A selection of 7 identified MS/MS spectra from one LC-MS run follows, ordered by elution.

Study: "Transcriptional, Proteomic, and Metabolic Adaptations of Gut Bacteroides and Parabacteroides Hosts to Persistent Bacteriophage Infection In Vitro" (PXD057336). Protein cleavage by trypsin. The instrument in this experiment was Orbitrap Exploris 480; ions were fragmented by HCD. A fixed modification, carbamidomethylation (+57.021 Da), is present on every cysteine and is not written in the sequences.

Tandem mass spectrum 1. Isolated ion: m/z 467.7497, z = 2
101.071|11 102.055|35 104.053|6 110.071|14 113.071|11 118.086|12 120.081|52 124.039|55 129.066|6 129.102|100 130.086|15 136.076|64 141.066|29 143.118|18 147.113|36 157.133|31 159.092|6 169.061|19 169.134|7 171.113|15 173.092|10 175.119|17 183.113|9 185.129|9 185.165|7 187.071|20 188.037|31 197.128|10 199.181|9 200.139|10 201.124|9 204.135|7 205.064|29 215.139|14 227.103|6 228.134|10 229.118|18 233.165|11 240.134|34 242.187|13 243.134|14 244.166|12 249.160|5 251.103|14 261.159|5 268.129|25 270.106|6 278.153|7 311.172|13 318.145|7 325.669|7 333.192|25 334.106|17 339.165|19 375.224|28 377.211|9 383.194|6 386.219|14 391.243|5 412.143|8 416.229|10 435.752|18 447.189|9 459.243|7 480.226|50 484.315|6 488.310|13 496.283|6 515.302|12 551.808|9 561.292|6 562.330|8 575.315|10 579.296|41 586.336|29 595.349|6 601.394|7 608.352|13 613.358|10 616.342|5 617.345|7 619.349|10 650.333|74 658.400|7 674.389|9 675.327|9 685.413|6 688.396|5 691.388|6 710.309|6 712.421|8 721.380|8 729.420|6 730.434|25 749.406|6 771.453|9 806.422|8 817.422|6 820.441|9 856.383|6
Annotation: 102.06 = imm E | 141.07 = b2-64 | 205.06 = b2 | 375.22 = y3 | 730.43 = y6 | 229.12 = y2-18 | 435.75 = precursor-64^2 | 334.11 = b3 | 488.31 = y4 | 118.09 = y1 | 447.19 = b4 | 712.42 = y6-18 | 459.24 = precursor-17^2 | 601.39 = y5 | 104.05 = imm M | 270.11 = b3-64 | 383.19 = b4-64 | 817.42 = b7
Best hit: GM(ox)ELIKEV [highly likely]
Probably mixed in: EGVAVM(ox)WK, 2+, precursor 468.23. Ions: 147.11 = y1 | 187.07 = b2 | 333.19 = y2 | 480.23 = y3 | 579.30 = y4 | 650.33 = y5 | 806.42 = y7

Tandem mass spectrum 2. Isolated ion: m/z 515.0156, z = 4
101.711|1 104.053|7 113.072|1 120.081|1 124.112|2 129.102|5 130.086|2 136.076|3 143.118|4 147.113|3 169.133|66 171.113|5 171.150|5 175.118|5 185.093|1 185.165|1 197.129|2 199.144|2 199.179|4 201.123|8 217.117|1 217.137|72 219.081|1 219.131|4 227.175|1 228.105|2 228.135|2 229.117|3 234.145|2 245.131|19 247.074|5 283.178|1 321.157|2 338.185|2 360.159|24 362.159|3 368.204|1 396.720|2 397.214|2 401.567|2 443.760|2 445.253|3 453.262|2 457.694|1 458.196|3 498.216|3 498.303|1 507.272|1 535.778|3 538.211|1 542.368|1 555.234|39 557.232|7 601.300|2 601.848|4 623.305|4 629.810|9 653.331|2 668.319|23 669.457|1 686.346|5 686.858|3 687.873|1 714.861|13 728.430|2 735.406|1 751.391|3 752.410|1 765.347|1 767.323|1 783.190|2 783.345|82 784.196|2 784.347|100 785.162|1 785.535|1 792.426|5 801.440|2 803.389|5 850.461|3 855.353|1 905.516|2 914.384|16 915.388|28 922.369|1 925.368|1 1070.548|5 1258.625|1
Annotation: 104.05 = imm M | 171.15 = a2 | 129.10 = y1-18 | 792.43 = y7 | 601.85 = y11^2 | 147.11 = y1 | 905.52 = y8 | 453.26 = y8^2 | 396.72 = y7^2 | 653.33 = y17^3 | 728.43 = y7-64 | 199.14 = b2 | 401.57 = y11^3 | 130.09 = y1-17 | 735.41 = y6 | 368.20 = y6^2
Best hit: VVEHECTPSILGM(ox)VDKVK [highly likely]
Probably mixed in: LMDIGCYR, 2+, precursor 514.24. Ions: 175.12 = y1 | 245.13 = b2 | 338.19 = y2 | 360.16 = b3 | 498.22 = y3 | 555.23 = y4 | 668.32 = y5 | 783.35 = y6 | 914.38 = y7

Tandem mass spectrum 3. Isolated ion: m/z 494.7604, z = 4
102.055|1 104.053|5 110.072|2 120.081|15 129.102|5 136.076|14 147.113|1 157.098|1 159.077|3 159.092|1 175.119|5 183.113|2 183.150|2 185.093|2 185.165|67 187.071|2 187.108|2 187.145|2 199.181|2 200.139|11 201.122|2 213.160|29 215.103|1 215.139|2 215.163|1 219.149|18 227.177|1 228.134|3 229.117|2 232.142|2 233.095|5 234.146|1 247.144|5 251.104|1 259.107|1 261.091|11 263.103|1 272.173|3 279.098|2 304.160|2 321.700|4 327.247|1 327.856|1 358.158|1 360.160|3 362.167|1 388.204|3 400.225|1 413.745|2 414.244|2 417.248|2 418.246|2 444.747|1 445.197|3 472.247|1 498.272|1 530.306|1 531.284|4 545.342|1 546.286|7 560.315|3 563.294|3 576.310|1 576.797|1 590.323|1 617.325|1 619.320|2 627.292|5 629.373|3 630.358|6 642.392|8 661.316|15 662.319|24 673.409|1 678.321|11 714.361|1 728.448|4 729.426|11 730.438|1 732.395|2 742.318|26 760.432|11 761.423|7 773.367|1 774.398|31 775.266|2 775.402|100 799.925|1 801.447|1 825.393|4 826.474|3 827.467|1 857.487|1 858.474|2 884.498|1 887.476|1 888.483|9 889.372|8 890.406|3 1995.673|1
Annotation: 136.08 = imm Y | 200.14 = y3-17^2 | 261.09 = b2-18 | 729.43 = y6 | 642.39 = y5 | 129.10 = y1-18 | 321.70 = y5^2 | 360.16 = b3-18 | 826.47 = y7 | 279.10 = b2 | 413.75 = y7^2 | 545.34 = y4 | 147.11 = y1 | 102.06 = imm E | 799.93 = y13^2 | 159.09 = imm W | 251.10 = a2
Best hit: YDVWEKDITPSPELRK [highly likely]
Probably mixed in: VILDEIER, 2+, precursor 493.78. Ions: 175.12 = y1 | 213.16 = b2 | 304.16 = y2 | 417.25 = y3 | 546.29 = y4 | 661.32 = y5 | 774.40 = y6

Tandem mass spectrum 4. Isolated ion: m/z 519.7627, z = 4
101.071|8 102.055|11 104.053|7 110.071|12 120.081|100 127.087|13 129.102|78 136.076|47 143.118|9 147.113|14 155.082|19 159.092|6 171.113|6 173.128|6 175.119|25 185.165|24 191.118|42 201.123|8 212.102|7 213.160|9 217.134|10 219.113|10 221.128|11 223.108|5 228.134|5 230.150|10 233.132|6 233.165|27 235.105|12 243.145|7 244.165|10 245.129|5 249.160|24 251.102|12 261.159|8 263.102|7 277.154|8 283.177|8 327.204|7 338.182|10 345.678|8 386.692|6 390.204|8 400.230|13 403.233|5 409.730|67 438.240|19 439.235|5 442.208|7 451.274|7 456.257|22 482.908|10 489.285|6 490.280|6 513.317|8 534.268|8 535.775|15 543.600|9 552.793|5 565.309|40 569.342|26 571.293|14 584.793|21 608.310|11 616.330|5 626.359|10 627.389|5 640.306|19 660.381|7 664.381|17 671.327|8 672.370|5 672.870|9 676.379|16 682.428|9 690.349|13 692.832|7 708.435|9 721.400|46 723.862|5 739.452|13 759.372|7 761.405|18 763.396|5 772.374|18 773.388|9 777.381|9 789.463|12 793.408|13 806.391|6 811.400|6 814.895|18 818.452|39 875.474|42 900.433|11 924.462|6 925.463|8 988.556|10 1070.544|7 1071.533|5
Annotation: 120.08 = imm F | 191.12 = a2 | 175.12 = y1 | 772.37 = y6 | 814.90 = y14^2 | 535.78 = y9^2 | 571.29 = y10^2 | 110.07 = imm H | 900.43 = y7 | 102.06 = imm E | 338.18 = b6-17^2 | 219.11 = b2 | 543.60 = y14^3 | 671.33 = y5 | 534.27 = y4 | 101.07 = imm Q | 327.20 = internal TKP | 1070.54 = y9 | 442.21 = y7-17^2 | 104.05 = imm M | 692.83 = y12^2 | 806.39 = y14-17^2 | 386.69 = y6^2 | 403.23 = y3
Best hit: AFTKPFNEAGIQTHMLDR [almost certain]
Probably mixed in: NKNVLLGPGVNIYR, 3+, precursor 519.64. Ions: 243.15 = b2 | 456.26 = b4 | 565.31 = y4 | 569.34 = b5 | 664.38 = y5 | 682.43 = b6 | 721.40 = y6 | 818.45 = y7 | 875.47 = y8 | 988.56 = y9

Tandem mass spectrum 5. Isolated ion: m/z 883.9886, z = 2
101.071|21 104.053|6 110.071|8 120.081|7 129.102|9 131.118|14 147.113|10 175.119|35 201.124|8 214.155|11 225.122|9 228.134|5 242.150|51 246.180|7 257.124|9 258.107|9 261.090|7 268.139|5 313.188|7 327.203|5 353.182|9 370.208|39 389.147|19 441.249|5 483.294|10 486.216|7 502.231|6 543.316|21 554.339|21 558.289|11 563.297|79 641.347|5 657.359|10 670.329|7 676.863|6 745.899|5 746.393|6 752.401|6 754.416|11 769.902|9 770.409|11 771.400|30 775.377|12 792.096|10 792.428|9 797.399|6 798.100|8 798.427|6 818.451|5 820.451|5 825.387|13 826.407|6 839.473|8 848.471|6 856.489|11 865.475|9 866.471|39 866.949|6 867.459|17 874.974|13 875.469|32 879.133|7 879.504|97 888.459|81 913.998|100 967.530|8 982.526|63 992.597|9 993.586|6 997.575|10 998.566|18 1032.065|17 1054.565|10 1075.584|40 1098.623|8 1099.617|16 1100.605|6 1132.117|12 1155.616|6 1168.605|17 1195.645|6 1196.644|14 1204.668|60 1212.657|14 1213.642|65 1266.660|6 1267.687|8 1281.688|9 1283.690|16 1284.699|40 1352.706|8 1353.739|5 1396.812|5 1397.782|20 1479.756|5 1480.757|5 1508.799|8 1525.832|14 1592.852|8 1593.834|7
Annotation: 879.50 = b8 | 888.46 = y8 | 563.30 = y5 | 1204.67 = b11 | 175.12 = y1 | 875.47 = precursor-17^2 | 554.34 = b5 | 101.07 = imm Q | 874.97 = precursor-18^2 | 775.38 = y7 | 992.60 = b9 | 1592.85 = b15 | 1352.71 = y12-17 | 104.05 = imm M | 1480.76 = y13-17 | 1479.76 = b14
Best hit: GLVQRPIDLPDGSMIR [highly likely]; IQQLANTILNNPAEVK picked at isotope +1 [less likely]

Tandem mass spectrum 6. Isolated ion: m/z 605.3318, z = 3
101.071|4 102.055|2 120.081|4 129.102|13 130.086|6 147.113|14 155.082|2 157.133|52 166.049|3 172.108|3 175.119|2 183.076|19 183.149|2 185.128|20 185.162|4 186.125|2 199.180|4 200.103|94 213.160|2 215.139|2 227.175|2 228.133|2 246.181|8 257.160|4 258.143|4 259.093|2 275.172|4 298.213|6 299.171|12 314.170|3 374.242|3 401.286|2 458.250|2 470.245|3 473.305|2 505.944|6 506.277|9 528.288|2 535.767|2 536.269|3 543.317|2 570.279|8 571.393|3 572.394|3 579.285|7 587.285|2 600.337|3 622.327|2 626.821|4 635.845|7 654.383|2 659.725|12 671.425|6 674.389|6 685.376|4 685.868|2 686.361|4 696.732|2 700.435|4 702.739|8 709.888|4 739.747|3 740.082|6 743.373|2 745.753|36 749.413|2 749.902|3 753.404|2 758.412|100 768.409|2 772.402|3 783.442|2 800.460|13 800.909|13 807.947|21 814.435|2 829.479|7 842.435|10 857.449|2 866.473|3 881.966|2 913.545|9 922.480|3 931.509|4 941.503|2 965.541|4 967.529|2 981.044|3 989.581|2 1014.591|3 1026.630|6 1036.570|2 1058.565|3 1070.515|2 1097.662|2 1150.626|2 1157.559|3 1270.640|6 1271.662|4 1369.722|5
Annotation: 758.41 = y14^2 | 200.10 = b2 | 807.95 = y15^2 | 183.08 = b2-17 | 147.11 = y1 | 129.10 = y1-18 | 299.17 = b3 | 506.28 = y14^3 M+1 | 246.18 = y2 | 674.39 = y6 | 505.94 = y14^3 | 130.09 = y1-17 | 101.07 = imm Q | 709.89 = y13^2 | 120.08 = imm F | 749.90 = y14-17^2 | 172.11 = a2 | 1058.57 = y10 | 155.08 = internal PG | 215.14 = y4-17^2 | 213.16 = internal LV | 458.25 = internal PGFR | 749.41 = y14-18^2 | 528.29 = internal PMSLV | 228.13 = internal QV
Best hit: AQVPGFRPGMVPMSLVK [highly likely]
Probably mixed in: IALLENGVIIR, 2+, precursor 605.88. Ions: 175.12 = y1 | 185.13 = b2 | 298.21 = b3 | 401.29 = y3 | 654.38 = b6 | 800.46 = y7 | 913.55 = y8 | 1026.63 = y9 | 1097.66 = y10

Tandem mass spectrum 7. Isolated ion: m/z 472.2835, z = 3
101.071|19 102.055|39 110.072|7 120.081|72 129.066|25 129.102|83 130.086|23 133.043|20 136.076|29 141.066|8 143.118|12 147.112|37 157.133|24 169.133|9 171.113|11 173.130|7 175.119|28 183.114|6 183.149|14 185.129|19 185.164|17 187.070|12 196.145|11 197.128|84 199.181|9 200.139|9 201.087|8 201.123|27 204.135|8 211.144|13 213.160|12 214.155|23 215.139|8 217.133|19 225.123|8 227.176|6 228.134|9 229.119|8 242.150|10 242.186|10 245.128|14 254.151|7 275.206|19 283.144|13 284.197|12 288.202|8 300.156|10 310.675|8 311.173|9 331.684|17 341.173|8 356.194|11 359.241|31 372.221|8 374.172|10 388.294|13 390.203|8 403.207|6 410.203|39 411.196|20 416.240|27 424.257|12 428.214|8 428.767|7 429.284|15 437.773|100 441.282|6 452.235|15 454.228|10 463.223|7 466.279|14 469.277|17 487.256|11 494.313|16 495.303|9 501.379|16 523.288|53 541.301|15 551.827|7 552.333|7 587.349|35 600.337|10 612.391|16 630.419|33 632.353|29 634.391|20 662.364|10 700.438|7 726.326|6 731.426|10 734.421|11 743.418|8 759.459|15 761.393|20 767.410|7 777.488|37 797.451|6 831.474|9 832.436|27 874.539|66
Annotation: 437.77 = y7^2 | 129.10 = y1-18 | 120.08 = imm F | 874.54 = y7 | 523.29 = b5-18 | 410.20 = b4-18 | 102.06 = imm E | 777.49 = y6 | 147.11 = y1 | 587.35 = y10^2 | 630.42 = y5 | 130.09 = y1-17 | 214.16 = a2 | 275.21 = y2 | 101.07 = a1 | 494.31 = y8^2 | 501.38 = y4 | 541.30 = b5 | 466.28 = precursor-18^3 | 388.29 = y3 | 487.26 = internal LPFE | 374.17 = internal PFE | 600.34 = internal PFELL | 300.16 = internal IAD | 242.15 = b2 | 225.12 = b2-17 | 390.20 = internal FEL | 428.21 = b4 | 552.33 = y9^2 M+1 | 428.77 = y7-18^2 | 767.41 = b7-18 | 551.83 = y9^2
Best hit: QIADLPFELLKK [almost certain]
Probably mixed in: LGANLLAECLALR, 3+, precursor 471.93. Ions: 171.11 = b2 | 175.12 = y1 | 288.20 = y2 | 356.19 = b4 | 359.24 = y3 | 469.28 = b5 | 632.35 = y5 | 761.39 = y6 | 832.44 = y7